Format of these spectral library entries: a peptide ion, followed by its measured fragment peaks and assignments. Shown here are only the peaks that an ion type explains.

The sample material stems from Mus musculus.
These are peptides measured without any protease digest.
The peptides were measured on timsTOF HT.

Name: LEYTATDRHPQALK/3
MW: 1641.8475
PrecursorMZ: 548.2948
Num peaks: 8
533.294 41 y9++
568.814 193 y10++
619.337 269 y11++
692.343 166 b12++
700.869 999 y12++
748.882 43 b13++
756.383 51 y13-H2O++
765.393 422 y13++
Match probability: 99%

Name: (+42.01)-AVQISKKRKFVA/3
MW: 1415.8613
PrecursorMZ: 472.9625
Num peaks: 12
341.179 82 b3
435.282 111 y11+++
435.619 120 y11+++ M+1
482.311 306 y8++
538.852 602 y9++
593.877 131 y10-H2O++
594.370 999 y10-NH3++
602.881 912 y10++
620.386 86 y5
652.416 619 y11++
748.478 75 y6
963.606 83 y8
Match probability: 99%

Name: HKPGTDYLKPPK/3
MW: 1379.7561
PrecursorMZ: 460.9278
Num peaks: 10
244.169 185 y2
341.220 999 y3
454.923 397 parent-H2O+++
455.260 428 parent-H2O+++ M+1
469.316 197 y4
521.286 304 b5
549.304 226 y10-H2O++
582.396 183 y5
622.360 264 y11++
647.310 168 PGTDYL internal
Match probability: 99%